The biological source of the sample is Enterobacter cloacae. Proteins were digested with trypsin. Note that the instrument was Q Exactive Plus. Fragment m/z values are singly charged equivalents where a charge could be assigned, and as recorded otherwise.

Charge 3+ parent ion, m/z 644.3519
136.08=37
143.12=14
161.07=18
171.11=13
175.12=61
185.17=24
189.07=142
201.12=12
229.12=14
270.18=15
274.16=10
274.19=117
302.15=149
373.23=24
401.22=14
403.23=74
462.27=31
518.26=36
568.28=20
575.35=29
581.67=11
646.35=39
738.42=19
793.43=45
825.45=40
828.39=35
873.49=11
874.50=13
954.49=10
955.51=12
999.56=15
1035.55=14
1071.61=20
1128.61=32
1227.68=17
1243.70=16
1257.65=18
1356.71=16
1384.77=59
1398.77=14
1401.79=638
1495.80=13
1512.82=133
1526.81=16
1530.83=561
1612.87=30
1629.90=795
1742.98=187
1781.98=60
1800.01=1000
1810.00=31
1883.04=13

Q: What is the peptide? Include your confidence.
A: MGLVEPLRELFKDEVR
Confidence in the match: 99%

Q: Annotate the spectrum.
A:
y1	175.12
y2	274.19
y3	403.23
y4	518.26
y5	646.35
y6	793.43
y8	1035.55
y11	1401.79
y12	1530.83
y13	1629.90
y14	1742.98
y14^3+	581.67
y15	1800.01
b2	189.07
b3	302.15
b4	401.22
y11-NH3	1384.77
y12-H2O	1512.82
y13-NH3	1612.87
a2	161.07
a3	274.16
a4	373.23
int GL-CO	143.12
int GL	171.11
int VE-CO	201.12
int VE	229.12
int GLV	270.18